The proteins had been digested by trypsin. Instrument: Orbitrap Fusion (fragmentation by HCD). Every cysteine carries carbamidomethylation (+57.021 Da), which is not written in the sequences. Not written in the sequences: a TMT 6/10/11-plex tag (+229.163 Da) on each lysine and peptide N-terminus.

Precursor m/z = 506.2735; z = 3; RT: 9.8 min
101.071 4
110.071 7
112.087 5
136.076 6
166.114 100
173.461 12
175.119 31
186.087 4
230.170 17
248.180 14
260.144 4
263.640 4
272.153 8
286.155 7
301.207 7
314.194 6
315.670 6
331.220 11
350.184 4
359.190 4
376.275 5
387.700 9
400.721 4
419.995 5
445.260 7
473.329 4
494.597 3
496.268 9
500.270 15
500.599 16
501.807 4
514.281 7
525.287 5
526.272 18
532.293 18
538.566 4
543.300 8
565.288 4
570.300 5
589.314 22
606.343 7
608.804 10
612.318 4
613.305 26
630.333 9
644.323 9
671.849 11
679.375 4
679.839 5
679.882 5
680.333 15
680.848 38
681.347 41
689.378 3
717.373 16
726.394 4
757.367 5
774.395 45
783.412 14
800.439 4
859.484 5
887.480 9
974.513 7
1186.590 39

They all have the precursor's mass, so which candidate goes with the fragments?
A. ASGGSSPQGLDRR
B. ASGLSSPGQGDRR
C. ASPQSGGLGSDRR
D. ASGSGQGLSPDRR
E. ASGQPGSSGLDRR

D

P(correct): 99%
Peak labels: imm(Q) (101.071); imm(R-NH3) (112.087); y2++ (166.114); y1 (175.119); int GQ (186.087); cleaved tag (230.170); y4-NH3++ (263.640); y4++ (272.153); b1 (301.207); y2-NH3 (314.194); y5++ (315.670); y2 (331.220); y7++ (400.721); b3 (445.260); precursor-H2O+++ (500.270); precursor-NH3+++ (500.599); b4-H2O (514.281); y4-H2O (525.287); y4-NH3 (526.272); b4 (532.293); y4 (543.300); y11++ (565.288); b5 (589.314); y12++ (608.804); y5-H2O (612.318); y5-NH3 (613.305); y5 (630.333); b12++ (671.849); a6 (689.378); b6 (717.373); y6-NH3 (726.394); b7-NH3 (757.367); b7 (774.395); y7-NH3 (783.412); y7 (800.439); a8 (859.484); b8 (887.480); b9 (974.513); b11 (1186.590)